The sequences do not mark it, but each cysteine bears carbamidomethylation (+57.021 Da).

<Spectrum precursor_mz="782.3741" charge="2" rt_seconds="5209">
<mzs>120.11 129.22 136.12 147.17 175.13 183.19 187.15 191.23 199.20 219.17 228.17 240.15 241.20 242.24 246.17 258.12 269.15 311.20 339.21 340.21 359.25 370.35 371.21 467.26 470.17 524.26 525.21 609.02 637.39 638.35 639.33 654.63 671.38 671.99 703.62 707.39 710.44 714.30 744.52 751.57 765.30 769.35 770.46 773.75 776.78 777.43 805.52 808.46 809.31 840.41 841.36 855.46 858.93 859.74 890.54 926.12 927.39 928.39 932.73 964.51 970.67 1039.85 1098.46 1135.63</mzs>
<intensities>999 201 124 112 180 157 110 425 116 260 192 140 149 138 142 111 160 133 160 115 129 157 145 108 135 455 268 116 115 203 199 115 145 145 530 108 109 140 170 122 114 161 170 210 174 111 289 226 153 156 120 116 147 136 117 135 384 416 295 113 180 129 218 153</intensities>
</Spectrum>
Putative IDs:
- [Gln->pyro-Glu]-QQVQGLSAMGQMFR: 0.99
Modified residues: cyclisation to pyroglutamate on the N-terminus | Elemental formula: C66H106N20O20S2 | Theoretical neutral mass: 1562.7334 Da | Precursor error: +0.2 ppm | Explained intensity: 28% | Backbone bonds with an ion: 9 of 13 | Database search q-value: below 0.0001 | Measured neutral mass: 1562.734 Da | Order taken from the database: Q1-Q2, G10-F13
Labelled peaks:
120.11 Imm-F
175.13 y1
240.15 b2
311.20 a3
339.21 b3
467.26 b4
524.26 b5
637.39 b6
638.35 y5
707.39 b7-NH3
769.35 y6
777.43 b8-H2O
840.41 y7
927.39 y8

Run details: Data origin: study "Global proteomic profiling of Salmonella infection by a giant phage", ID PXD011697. Conditions of this sample: organism: Salmonella enterica serovar Typhimurium; material: cells; medium: M9CA medium with glucose. Proteolysis was carried out with trypsin. Measurements were performed with Orbitrap Fusion Lumos as the instrument. The fragment scans are low resolution (about ±0.5 m/z).